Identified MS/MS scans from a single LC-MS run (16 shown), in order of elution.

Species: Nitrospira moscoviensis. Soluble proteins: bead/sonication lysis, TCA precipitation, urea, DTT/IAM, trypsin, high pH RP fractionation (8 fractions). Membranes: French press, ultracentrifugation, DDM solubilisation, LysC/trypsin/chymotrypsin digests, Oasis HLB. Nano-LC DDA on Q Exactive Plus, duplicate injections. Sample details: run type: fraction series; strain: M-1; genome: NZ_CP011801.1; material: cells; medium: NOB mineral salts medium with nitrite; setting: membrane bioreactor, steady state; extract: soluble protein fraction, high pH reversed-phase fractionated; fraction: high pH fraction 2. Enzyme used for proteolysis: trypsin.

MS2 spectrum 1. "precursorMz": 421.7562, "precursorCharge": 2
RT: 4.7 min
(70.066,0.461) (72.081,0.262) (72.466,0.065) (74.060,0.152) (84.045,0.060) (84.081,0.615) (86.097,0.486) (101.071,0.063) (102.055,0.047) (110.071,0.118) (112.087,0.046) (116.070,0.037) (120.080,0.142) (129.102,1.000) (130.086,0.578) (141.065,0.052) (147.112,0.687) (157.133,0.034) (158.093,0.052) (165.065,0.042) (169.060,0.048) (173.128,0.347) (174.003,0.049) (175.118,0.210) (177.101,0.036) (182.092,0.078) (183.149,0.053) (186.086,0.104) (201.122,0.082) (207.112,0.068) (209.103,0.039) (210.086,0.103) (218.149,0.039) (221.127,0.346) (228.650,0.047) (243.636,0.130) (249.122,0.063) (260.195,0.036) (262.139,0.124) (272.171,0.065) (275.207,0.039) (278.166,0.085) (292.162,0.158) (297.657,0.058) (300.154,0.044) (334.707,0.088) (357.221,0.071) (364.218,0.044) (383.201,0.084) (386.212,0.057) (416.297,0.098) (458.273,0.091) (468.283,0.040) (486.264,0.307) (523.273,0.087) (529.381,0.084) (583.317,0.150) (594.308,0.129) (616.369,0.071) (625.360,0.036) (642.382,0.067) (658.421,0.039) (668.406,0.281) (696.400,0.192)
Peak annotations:
- 147.112: y1
- 260.195: y2
- 201.122: b2
- 357.221: b3
- 486.264: b4
- 243.636: b4++
- 583.317: b5
- 292.162: b5++
- 696.400: b6
- 129.102: y1-H2O
- 130.086: y1-NH3
- 468.283: y4-H2O
- 625.360: y5-NH3
- 74.060: a1
- 173.128: a2
- 458.273: a4
- 668.406: a6
- 383.201: int(REP)
- 70.066: immonium P
- 72.081: immonium V
- 84.045: immonium E-H2O
- 84.081: immonium K-NH3
- 86.097: immonium L/I
- 102.055: immonium E
- 112.087: immonium R-NH3
Match: TVREPLK - almost certain

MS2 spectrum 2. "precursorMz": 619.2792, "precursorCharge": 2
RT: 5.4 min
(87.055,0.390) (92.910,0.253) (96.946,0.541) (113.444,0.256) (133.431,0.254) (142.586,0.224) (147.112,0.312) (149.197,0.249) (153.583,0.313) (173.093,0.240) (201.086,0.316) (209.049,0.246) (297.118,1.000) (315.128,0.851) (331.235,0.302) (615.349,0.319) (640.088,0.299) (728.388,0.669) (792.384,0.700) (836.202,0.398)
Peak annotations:
- 147.112: y1
- 792.384: y7
- 201.086: b2
- 315.128: b3
- 297.118: b3-H2O
- 173.093: a2
- 87.055: immonium N
Match: EANMPGDTM[+15.9949]KK - highly likely

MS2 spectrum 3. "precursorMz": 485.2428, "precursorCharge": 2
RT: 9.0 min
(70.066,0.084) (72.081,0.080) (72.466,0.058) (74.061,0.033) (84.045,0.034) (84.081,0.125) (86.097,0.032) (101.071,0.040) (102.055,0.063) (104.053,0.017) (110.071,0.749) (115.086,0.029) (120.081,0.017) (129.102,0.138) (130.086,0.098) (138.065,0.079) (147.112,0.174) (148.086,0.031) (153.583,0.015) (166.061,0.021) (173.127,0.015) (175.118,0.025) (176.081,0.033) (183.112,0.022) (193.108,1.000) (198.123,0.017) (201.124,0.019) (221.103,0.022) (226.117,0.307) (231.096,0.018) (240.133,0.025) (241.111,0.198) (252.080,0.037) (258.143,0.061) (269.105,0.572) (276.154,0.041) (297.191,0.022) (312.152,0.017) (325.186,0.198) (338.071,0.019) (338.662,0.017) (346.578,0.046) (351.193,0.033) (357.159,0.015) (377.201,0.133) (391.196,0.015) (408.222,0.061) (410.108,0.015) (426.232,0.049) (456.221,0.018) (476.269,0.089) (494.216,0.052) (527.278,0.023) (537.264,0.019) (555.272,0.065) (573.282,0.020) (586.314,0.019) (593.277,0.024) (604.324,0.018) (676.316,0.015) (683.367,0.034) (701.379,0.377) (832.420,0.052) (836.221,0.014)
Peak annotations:
- 147.112: y1
- 276.154: y2
- 377.201: y3
- 476.269: y4
- 604.324: y5
- 701.379: y6
- 351.193: y6++
- 832.420: y7
- 269.105: b2
- 494.216: b4
- 129.102: y1-H2O
- 130.086: y1-NH3
- 258.143: y2-H2O
- 586.314: y5-H2O
- 683.367: y6-H2O
- 676.316: b6-H2O
- 338.662: b6-H2O++
- 241.111: a2
- 173.127: int(VT-CO)
- 183.112: int(VT-H2O)
- 198.123: int(PQ-CO)
- 201.124: int(VT)
- 226.117: int(PQ)
- 231.096: int(TE)
- 325.186: int(PQV)
- 357.159: int(MPQ)
- 426.232: int(PQVT)
- 555.272: int(PQVTE)
- 70.066: immonium P
- 72.081: immonium V
- 74.061: immonium T
- 84.045: immonium E-H2O
- 84.081: immonium K-NH3
- 101.071: immonium Q
- 102.055: immonium E
- 104.053: immonium M
- 110.071: immonium H
Match: HMPQVTEK - almost certain

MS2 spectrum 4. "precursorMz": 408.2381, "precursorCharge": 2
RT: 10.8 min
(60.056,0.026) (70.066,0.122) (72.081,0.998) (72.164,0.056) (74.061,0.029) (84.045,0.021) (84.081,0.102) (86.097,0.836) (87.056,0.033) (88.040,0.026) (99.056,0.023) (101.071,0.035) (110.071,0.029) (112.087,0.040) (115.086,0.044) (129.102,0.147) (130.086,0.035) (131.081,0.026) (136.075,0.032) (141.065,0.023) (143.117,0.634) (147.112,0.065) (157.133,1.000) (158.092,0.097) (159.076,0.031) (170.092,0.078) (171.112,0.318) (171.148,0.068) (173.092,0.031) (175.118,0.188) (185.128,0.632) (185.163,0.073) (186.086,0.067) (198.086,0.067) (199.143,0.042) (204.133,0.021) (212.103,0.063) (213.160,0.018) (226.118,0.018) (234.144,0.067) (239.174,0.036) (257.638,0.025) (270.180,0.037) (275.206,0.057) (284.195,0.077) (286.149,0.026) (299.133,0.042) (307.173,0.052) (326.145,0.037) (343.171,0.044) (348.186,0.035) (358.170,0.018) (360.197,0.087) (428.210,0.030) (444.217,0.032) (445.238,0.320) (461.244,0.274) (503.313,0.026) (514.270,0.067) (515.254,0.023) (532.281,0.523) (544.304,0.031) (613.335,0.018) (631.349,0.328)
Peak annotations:
- 175.118: y1
- 360.197: y3
- 461.244: y4
- 532.281: y5
- 631.349: y6
- 185.128: b2
- 284.195: b3
- 158.092: y1-NH3
- 286.149: y2-NH3
- 343.171: y3-NH3
- 444.217: y4-NH3
- 514.270: y5-H2O
- 515.254: y5-NH3
- 257.638: y5-H2O++
- 613.335: y6-H2O
- 307.173: y6-H2O++
- 157.133: a2
- 131.081: int(TG-CO)
- 141.065: int(TG-H2O)
- 143.117: int(VA-CO)
- 159.076: int(TG)
- 171.112: int(VA)
- 173.092: int(AT)
- 185.163: int(LV-CO)
- 186.086: int(GQ)
- 213.160: int(LV)
- 358.170: int(ATGQ)
- 72.081: immonium V
- 74.061: immonium T
- 84.045: immonium Q-NH3
- 86.097: immonium L/I
- 101.071: immonium Q
- 112.087: immonium R-NH3
Match: ALVATGQR - almost certain

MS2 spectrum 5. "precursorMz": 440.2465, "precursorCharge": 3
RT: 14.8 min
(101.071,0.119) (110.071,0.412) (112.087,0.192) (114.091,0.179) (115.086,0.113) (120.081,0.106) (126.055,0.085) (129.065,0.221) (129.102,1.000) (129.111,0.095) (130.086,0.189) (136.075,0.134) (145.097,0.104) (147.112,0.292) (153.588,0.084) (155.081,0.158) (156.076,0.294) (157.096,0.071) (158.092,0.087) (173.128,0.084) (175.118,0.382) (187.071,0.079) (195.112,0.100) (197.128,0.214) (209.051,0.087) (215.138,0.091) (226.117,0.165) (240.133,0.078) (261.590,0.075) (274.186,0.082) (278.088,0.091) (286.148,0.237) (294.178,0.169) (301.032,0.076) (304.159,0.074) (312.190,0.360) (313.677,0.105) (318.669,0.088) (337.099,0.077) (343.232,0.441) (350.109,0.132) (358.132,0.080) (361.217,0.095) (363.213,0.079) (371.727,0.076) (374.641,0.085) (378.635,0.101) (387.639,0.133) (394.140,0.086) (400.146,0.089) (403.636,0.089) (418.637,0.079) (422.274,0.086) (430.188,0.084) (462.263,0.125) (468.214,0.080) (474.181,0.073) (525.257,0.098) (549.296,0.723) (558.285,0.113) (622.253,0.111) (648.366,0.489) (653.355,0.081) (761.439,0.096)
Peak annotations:
- 175.118: y1
- 274.186: y2
- 361.217: y3
- 462.263: y4
- 549.296: y5
- 648.366: y6
- 761.439: y7
- 430.188: b4
- 558.285: b5
- 158.092: y1-NH3
- 240.133: b2-H2O
- 653.355: b6-H2O
- 112.087: immonium R-NH3
Match: KEGDKLVSTSVR - almost certain

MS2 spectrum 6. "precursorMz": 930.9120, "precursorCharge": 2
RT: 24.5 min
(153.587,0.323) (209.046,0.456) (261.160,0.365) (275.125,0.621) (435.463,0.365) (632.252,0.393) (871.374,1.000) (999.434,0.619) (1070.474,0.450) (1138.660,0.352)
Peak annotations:
- 632.252: y5
- 871.374: y8
- 999.434: y10
- 1070.474: y11
- 261.160: b2
- 275.125: y2-H2O
Match: FLQGDETAGAPAASDHHH - highly likely

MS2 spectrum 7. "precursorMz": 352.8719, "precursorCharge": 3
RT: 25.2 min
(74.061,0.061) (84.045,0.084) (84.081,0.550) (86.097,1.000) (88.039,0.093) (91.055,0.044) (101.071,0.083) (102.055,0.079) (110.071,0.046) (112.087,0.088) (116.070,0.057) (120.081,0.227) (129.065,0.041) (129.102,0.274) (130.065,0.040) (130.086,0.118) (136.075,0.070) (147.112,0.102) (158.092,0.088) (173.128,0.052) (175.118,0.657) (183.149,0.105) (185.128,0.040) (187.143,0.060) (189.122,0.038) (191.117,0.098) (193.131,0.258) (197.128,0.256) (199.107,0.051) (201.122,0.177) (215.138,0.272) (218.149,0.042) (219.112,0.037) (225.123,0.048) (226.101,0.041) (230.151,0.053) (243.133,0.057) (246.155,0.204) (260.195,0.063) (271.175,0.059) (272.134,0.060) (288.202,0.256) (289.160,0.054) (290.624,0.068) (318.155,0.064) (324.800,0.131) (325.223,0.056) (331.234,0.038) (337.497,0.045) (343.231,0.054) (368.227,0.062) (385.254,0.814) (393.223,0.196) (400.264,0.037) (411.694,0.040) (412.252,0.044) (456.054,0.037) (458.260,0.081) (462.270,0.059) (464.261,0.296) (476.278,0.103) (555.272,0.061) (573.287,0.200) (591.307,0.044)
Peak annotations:
- 175.118: y1
- 288.202: y2
- 385.254: y3
- 193.131: y3++
- 230.151: b2
- 343.231: b3
- 458.260: b4
- 573.287: b5
- 158.092: y1-NH3
- 271.175: y2-NH3
- 368.227: y3-NH3
- 325.223: b3-H2O
- 555.272: b5-H2O
- 187.143: int(TI-CO)
- 197.128: int(VP)
- 215.138: int(TI)
- 74.061: immonium T
- 84.081: immonium K-NH3
- 86.097: immonium L/I
- 88.039: immonium D
- 112.087: immonium R-NH3
Match: KTIDDVPLR - almost certain

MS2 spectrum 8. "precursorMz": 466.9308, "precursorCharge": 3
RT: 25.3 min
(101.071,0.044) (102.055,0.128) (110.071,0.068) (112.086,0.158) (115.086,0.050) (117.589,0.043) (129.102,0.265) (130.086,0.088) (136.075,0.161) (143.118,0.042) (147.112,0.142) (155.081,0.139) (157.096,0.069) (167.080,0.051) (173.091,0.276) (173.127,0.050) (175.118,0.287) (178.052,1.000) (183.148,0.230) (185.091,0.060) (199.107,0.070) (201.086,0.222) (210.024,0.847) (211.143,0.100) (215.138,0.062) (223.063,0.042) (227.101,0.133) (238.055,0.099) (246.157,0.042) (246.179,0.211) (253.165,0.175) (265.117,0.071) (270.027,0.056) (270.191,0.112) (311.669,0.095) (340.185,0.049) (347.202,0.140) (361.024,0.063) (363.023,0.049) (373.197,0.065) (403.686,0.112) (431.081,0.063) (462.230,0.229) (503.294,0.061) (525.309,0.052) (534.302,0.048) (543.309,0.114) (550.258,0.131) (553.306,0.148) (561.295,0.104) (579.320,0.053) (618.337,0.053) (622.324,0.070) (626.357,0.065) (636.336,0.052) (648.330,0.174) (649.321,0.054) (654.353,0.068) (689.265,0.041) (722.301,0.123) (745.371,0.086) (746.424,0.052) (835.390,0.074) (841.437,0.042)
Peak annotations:
- 147.112: y1
- 246.179: y2
- 618.337: y5
- 543.309: y9++
- 201.086: b2
- 129.102: y1-H2O
- 130.086: y1-NH3
- 534.302: y9-H2O++
- 173.091: a2
- 102.055: immonium E
Match: AELPEIKKEDVK - highly likely
Probable second peptide in the scan: LRPGETPSVDTAR [z=3] - y1 175.118, b2 270.191, y3 347.202, y4 462.230, b5 553.306, y5 561.295, y6 648.330, b6 654.353

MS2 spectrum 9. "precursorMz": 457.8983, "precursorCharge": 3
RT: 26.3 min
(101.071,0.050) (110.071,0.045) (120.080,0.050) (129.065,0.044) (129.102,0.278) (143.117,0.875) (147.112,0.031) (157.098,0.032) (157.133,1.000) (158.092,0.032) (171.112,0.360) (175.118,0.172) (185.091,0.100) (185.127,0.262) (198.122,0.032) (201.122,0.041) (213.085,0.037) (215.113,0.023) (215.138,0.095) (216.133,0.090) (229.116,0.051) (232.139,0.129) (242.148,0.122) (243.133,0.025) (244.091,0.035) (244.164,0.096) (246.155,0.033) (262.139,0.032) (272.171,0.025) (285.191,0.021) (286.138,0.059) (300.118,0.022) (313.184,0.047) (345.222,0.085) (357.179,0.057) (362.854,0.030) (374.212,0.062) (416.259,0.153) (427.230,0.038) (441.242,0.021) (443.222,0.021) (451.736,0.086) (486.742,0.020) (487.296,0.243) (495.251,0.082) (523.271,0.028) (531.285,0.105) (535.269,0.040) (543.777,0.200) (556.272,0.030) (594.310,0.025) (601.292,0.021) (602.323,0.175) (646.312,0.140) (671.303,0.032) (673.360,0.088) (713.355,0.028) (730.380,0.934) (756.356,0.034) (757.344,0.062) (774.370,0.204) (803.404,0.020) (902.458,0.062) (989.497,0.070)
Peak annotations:
- 175.118: y1
- 232.139: y2
- 345.222: y3
- 416.259: y4
- 531.285: y5
- 646.312: y6
- 774.370: y7
- 902.458: y8
- 451.736: y8++
- 989.497: y9
- 495.251: y9++
- 543.777: y10++
- 362.854: y10+++
- 601.292: y11++
- 171.112: b2
- 286.138: b3
- 158.092: y1-NH3
- 215.113: y2-NH3
- 756.356: y7-H2O
- 757.344: y7-NH3
- 443.222: y8-NH3++
- 486.742: y9-NH3++
- 535.269: y10-NH3++
- 143.117: a2
- 157.098: int(PS-CO)
- 185.091: int(PS)
- 198.122: int(SK-H2O)
- 201.122: int(LD-CO)
- 213.085: int(DP)
- 216.133: int(SK)
- 229.116: int(LD)
- 244.091: int(QD)
- 300.118: int(DPS)
- 441.242: int(PSKQ)
- 556.272: int(PSKQD)
- 101.071: immonium Q
Match: GLDPSKQDDAIGR - almost certain
Probable second peptide in the scan: ALGADLQAR [z=2] - b2 185.127, b3 242.148, y2 246.155, b4 313.184, y3 374.212, y4 487.296, y5 602.323, y6 673.360, y7 730.380

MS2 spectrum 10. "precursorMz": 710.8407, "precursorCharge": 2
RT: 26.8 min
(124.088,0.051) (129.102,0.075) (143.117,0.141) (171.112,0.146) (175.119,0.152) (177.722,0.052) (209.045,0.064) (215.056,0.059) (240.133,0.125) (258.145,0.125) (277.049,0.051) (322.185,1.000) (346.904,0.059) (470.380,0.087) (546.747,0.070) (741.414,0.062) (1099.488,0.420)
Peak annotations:
- 175.119: y1
- 322.185: y2
- 546.747: y9++
- 171.112: b2
- 258.145: b3
- 1099.488: b11
- 240.133: b3-H2O
- 143.117: a2
Match: AVSAPGESERDFR - highly likely

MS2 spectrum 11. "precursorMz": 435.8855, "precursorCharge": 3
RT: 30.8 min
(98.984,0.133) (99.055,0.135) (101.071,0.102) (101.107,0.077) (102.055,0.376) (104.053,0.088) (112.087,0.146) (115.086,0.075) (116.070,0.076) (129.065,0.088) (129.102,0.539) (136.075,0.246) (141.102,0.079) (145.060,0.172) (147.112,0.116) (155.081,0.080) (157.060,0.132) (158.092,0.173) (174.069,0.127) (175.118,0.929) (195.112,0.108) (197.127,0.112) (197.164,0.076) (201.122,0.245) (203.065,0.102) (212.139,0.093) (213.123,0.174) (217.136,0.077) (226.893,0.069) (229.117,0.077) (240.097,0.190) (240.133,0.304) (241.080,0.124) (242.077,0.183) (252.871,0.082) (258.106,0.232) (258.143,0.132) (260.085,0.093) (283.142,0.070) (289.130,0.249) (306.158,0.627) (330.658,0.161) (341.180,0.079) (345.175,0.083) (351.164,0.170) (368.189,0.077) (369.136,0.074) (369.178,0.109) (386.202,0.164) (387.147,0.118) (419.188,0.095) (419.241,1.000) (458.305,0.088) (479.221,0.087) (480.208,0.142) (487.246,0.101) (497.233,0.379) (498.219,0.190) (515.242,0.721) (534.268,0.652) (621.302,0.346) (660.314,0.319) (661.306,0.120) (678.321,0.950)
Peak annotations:
- 175.118: y1
- 306.158: y2
- 419.241: y3
- 534.268: y4
- 621.302: y5
- 678.321: y6
- 258.143: b2
- 386.202: b3
- 515.242: b4
- 158.092: y1-NH3
- 289.130: y2-NH3
- 660.314: y6-H2O
- 330.658: y6-H2O++
- 240.133: b2-H2O
- 368.189: b3-H2O
- 369.178: b3-NH3
- 497.233: b4-H2O
- 498.219: b4-NH3
- 101.107: a1
- 487.246: a4
- 145.060: int(GS)
- 201.122: int(DL-CO)
- 203.065: int(SD)
- 229.117: int(DL)
- 240.097: int(EQ-H2O)
- 242.077: int(GSD-H2O)
- 258.106: int(EQ)
- 260.085: int(GSD)
- 369.136: int(EQE-H2O)
- 387.147: int(EQE)
- 101.071: immonium Q
- 102.055: immonium E
- 104.053: immonium M
- 112.087: immonium R-NH3
Match: KEQELGSDLMR - almost certain

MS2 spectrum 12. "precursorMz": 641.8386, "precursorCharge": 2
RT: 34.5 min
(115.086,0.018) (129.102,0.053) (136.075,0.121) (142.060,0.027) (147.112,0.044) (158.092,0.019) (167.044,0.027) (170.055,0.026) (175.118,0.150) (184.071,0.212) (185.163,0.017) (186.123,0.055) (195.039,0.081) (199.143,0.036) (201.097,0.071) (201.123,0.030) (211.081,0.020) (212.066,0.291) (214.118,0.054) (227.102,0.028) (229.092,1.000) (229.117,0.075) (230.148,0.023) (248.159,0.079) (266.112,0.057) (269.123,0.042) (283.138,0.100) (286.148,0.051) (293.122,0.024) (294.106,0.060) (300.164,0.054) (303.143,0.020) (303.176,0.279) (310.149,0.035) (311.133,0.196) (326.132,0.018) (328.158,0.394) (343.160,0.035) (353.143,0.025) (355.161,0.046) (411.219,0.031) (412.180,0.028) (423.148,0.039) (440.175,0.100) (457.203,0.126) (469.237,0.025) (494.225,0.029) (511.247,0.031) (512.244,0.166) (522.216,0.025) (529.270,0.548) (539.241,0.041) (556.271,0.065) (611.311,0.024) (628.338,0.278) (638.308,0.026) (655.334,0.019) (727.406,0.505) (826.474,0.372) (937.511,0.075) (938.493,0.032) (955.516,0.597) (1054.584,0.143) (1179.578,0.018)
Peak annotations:
- 175.118: y1
- 303.176: y2
- 529.270: y4
- 628.338: y5
- 727.406: y6
- 826.474: y7
- 955.516: y8
- 1054.584: y9
- 229.092: b2
- 328.158: b3
- 457.203: b4
- 556.271: b5
- 655.334: b6
- 158.092: y1-NH3
- 286.148: y2-NH3
- 512.244: y4-NH3
- 611.311: y5-NH3
- 937.511: y8-H2O
- 938.493: y8-NH3
- 211.081: b2-H2O
- 212.066: b2-NH3
- 310.149: b3-H2O
- 311.133: b3-NH3
- 440.175: b4-NH3
- 539.241: b5-NH3
- 638.308: b6-NH3
- 201.097: a2
- 300.164: a3
- 186.123: int(NV-CO)
- 199.143: int(VV)
- 201.123: int(VE-CO)
- 214.118: int(NV)
- 227.102: int(PE)
- 229.117: int(VE)
- 343.160: int(NVE)
- 355.161: int(PEQ)
Match: NNVEVVVPEQR - almost certain

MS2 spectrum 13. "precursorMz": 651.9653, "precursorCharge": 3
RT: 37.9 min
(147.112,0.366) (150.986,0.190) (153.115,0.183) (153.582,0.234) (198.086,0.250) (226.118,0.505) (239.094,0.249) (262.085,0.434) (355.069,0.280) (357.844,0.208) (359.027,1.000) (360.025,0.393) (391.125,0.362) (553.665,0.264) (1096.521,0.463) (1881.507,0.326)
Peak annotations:
- 147.112: y1
- 1096.521: y10
- 262.085: b2
- 391.125: b3
- 198.086: b2-CH4SO
Match: M[+15.9949]NELPQEPLHTDEAADK - highly likely

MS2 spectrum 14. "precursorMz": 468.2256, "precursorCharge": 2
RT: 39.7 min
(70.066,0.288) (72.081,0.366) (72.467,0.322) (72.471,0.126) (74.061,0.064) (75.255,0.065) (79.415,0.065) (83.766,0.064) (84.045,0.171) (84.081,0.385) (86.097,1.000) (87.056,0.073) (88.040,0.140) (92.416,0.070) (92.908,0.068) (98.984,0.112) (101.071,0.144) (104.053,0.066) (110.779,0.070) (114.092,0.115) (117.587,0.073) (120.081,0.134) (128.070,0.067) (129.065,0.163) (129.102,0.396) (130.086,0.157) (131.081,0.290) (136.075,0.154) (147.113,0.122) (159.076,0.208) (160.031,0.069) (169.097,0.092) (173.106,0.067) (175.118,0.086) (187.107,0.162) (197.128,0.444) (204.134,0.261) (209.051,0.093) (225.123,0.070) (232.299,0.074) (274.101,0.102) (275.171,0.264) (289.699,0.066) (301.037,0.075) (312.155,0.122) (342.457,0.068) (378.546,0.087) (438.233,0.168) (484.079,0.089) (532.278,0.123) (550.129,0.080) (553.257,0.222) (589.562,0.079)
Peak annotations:
- 147.113: y1
- 204.134: y2
- 275.171: y3
- 438.233: y4
- 553.257: y5
- 225.123: b2
- 312.155: b3
- 129.102: y1-H2O
- 130.086: y1-NH3
- 187.107: y2-NH3
- 84.045: a1
- 197.128: a2
- 274.101: int(SAD)
- 84.081: immonium K-NH3
- 86.097: immonium L/I
- 88.040: immonium D
- 101.071: immonium Q
- 136.075: immonium Y
Match: [-17.0265]-QISADYAGK - almost certain

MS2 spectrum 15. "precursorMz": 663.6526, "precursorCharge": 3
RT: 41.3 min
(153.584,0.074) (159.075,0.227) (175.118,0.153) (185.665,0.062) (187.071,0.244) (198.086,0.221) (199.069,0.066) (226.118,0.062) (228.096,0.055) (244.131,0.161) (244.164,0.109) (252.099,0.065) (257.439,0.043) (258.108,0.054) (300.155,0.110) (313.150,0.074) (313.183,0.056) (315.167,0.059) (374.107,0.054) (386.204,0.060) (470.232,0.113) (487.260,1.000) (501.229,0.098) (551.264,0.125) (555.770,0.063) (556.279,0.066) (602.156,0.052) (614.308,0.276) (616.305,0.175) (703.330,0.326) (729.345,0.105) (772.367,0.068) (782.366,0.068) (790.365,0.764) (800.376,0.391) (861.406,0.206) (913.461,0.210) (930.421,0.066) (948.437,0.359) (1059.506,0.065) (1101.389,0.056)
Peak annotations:
- 175.118: y1
- 487.260: y5
- 244.131: y5++
- 616.305: y6
- 703.330: y7
- 790.365: y8
- 861.406: y9
- 948.437: y10
- 187.071: b2
- 300.155: b3
- 614.308: b6
- 729.345: b7
- 800.376: b8
- 913.461: b9
- 470.232: y5-NH3
- 772.367: y8-H2O
- 930.421: y10-H2O
- 782.366: b8-H2O
- 555.770: b11-H2O++
- 159.075: a2
- 226.118: int(PAG)
- 258.108: int(ADA)
- 313.150: int(PAGS)
- 315.167: int(DKA)
- 386.204: int(KADA)
Match: DAIDKADALQSASSEPAGSR - almost certain

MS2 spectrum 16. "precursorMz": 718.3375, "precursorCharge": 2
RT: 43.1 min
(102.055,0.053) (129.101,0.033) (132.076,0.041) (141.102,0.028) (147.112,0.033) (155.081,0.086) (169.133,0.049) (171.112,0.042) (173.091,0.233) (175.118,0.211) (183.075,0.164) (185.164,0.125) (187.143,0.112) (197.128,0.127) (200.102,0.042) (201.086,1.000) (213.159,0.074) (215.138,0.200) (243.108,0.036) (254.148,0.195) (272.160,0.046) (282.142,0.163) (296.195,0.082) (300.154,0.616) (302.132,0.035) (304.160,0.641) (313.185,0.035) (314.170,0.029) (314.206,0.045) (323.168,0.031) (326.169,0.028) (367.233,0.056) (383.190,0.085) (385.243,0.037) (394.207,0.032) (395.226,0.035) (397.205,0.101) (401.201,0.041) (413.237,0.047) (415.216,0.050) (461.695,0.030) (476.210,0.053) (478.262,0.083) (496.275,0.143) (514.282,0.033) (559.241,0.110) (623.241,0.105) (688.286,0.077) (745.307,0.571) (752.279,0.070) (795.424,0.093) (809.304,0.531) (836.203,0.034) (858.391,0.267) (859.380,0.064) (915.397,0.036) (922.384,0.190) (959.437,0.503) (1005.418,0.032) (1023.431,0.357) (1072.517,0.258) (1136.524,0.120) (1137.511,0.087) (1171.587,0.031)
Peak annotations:
- 175.118: y1
- 304.160: y2
- 476.210: y4
- 623.241: y5
- 752.279: y6
- 809.304: y7
- 922.384: y8
- 461.695: y8++
- 1023.431: y9
- 1136.524: y10
- 201.086: b2
- 300.154: b3
- 413.237: b4
- 514.282: b5
- 559.241: y5-CH4SO
- 688.286: y6-CH4SO
- 745.307: y7-CH4SO
- 858.391: y8-CH4SO
- 959.437: y9-CH4SO
- 1005.418: y9-H2O
- 1072.517: y10-CH4SO
- 1171.587: y11-CH4SO
- 183.075: b2-H2O
- 282.142: b3-H2O
- 395.226: b4-H2O
- 496.275: b5-H2O
- 795.424: b8-H2O
- 102.055: a1
- 173.091: a2
- 272.160: a3
- 385.243: a4
- 171.112: int(AV)
- 185.164: int(VI-CO)
- 187.143: int(IT-CO)
- 197.128: int(IT-H2O)
- 213.159: int(VI)
- 215.138: int(IT)
- 296.195: int(VIT-H2O)
- 314.206: int(VIT)
- 401.201: int(TLGE)
Match: EAVITLGEM[+15.9949]GDER - almost certain